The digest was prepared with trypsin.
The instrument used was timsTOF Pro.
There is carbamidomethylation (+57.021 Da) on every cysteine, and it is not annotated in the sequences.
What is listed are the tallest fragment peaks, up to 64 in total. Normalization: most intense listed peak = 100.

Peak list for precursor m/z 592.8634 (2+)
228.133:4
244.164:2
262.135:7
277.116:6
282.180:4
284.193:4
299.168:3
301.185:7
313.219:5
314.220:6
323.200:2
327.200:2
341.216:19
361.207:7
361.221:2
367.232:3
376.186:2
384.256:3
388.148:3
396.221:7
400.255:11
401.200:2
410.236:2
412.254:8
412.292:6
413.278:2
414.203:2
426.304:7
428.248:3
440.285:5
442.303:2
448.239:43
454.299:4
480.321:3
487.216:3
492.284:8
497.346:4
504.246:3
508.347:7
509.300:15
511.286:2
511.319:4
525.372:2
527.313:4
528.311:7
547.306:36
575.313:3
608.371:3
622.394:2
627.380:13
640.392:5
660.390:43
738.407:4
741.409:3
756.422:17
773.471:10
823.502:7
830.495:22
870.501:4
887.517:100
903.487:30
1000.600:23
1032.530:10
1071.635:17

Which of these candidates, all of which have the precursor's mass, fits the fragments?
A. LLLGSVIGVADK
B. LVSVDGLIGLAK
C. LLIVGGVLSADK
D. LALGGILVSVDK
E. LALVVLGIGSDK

LALGGILVSVDK, labeled D. Matched ions (b and y): 2 for A, 1 for B, 2 for C, 11 for D and 4 for E.

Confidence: secure, 99%
Labelled peaks: [(262.135, "y2"), (361.207, "y3"), (448.239, "y4"), (547.306, "y5"), (660.390, "y6"), (773.471, "y7"), (830.495, "y8"), (887.517, "y9"), (1000.600, "y10"), (1071.635, "y11"), (412.254, "b5"), (527.313, "y11-H2O++"), (384.256, "a5"), (228.133, "int LGG"), (299.168, "int ALGG"), (341.216, "int LGGI"), (401.200, "int VSVD")]